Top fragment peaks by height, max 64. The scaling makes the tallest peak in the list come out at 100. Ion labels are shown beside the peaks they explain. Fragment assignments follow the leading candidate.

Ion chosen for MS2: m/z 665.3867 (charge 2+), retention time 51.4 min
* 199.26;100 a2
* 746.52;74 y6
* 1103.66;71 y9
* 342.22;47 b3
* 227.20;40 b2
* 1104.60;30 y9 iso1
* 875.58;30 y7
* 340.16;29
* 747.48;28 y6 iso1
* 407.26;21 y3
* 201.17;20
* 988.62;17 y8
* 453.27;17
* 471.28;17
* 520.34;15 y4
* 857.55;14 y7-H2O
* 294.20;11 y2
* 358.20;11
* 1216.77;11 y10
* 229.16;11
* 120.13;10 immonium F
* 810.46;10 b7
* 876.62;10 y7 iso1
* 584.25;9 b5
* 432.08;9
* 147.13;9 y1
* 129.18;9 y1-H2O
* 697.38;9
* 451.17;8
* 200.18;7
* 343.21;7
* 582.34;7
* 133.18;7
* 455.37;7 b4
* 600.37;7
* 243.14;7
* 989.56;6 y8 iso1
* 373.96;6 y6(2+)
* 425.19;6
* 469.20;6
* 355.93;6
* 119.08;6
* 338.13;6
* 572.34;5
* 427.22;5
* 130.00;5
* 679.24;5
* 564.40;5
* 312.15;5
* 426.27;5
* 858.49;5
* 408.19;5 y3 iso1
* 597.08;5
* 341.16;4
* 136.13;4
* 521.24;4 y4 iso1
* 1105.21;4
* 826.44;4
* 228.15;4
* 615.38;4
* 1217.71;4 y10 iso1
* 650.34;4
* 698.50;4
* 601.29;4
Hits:
1. LLDIEPEILFK - 99%
Modified residues: none
Formula: C64H104N12O18
Calculated monoisotopic mass: 1328.7592 Da
Error: -0.2 ppm
Explained intensity: 68%
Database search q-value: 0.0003
Taxon: Ruminiclostridium cellulolyticum
Neutral mass: 1328.759 Da
Order taken from the database: P6-E7

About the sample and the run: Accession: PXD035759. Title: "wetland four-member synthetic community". Sample conditions: organism: Ruminiclostridium cellulolyticum + Desulfovibrio vulgaris + Methanospirillum hungatei + Methanosaeta concilii; strain: H10 + Hildenborough + JF-1 + GP6; material: cells (quad-culture cell pellet); medium: modified VM medium with 10 g/L cellulose. Protein cleavage by trypsin. Measured on LTQ Orbitrap Elite (HCD). Low-resolution MS/MS; allow 0.5 m/z on fragment masses.